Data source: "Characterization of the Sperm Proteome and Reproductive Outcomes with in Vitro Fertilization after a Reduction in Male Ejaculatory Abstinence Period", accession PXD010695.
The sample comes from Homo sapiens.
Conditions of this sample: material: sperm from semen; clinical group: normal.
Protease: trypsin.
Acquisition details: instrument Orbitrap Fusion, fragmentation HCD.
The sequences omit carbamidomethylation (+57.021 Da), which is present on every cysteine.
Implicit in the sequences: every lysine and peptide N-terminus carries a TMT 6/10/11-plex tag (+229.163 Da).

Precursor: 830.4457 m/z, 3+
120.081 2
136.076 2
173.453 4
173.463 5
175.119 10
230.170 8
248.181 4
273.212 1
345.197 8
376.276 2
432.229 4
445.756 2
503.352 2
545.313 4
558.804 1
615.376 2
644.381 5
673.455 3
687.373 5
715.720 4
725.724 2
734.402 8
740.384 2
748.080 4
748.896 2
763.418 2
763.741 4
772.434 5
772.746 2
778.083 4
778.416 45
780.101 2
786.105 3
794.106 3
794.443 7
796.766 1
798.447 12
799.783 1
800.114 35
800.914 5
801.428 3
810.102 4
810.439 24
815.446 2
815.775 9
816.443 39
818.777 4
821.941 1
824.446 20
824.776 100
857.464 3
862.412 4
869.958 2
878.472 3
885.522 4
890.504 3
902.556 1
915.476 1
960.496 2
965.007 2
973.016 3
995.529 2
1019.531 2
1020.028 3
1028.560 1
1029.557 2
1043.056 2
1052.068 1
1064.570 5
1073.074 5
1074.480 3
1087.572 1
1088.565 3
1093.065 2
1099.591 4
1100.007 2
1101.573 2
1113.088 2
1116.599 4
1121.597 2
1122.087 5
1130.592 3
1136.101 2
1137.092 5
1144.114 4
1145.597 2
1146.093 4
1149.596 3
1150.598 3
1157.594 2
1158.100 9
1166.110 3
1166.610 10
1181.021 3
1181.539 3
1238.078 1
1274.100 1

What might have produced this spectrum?
DSIVQLCTARPERPMAFLR
Posterior probability: 0.99
Alternative assignments: -

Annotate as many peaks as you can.
ion	m/z
y1	175.119
y6	734.402
y7	890.504
y7(2+)	445.756
y9	1116.599
y9(2+)	558.804
y16(2+)	973.016
y17(2+)	1029.557
y18(2+)	1073.074
y18(3+)	715.720
b1	345.197
b2	432.229
b3	545.313
b4	644.381
b5	772.434
b6	885.522
b10(2+)	687.373
b13(2+)	878.472
b17(2+)	1101.573
y18-NH3(2+)	1064.570
b13-NH3(2+)	869.958
b17-NH3(2+)	1093.065
b18-NH3(2+)	1149.596
p-H2O(3+)	824.446
p-NH3(3+)	824.776
Imm-F	120.081
cleaved tag	230.170